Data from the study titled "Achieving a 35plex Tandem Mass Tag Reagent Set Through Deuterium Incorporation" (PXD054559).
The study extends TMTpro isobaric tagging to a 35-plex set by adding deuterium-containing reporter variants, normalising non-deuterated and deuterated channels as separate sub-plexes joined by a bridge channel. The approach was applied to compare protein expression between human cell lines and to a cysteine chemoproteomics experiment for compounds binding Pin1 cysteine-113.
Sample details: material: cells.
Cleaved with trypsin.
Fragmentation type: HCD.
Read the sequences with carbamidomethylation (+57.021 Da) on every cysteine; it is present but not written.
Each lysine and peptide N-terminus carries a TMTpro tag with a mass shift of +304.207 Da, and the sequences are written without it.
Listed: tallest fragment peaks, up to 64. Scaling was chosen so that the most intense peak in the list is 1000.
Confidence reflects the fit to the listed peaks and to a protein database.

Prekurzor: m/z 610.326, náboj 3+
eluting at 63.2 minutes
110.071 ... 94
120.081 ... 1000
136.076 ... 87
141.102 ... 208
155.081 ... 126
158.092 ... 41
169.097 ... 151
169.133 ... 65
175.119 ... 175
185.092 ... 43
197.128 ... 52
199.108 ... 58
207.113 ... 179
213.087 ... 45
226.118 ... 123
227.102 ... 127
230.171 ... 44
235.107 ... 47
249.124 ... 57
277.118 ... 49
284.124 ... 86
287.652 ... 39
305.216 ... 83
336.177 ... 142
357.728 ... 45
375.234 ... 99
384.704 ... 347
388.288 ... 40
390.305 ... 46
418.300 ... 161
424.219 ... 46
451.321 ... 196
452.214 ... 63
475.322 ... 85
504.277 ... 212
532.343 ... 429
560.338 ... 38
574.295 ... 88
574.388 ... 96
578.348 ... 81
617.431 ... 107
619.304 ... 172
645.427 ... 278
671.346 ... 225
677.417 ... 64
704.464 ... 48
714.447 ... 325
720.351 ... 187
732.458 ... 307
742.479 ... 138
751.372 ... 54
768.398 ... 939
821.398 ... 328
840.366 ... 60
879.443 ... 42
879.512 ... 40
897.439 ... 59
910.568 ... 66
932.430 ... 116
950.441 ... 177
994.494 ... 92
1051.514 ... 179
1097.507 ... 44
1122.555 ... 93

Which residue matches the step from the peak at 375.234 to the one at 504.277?
Observed difference: 129.043. Matching residue: glutamate (E). Residue mass: 129.043.

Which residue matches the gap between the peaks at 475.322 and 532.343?
Between the peaks lies a gap of 57.021, matching glycine (G), for which the residue mass is 57.021.

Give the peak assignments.
120.081  imm F
158.092  y1-NH3
175.119  y1
207.113  internal SF-CO
235.107  internal SF
249.124  internal FE-CO
277.118  internal FE
305.216  intact tag
375.234  y3
390.305  a1
418.300  b1
475.322  b2
504.277  y4
532.343  b3
617.431  a4
619.304  y5
645.427  b4
704.464  a5
714.447  b5-H2O
720.351  y6
732.458  b5
821.398  y7
932.430  y8-H2O
950.441  y8
1097.507  y9

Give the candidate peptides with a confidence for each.
IGGLSFETTDESLR
Reliability: 99%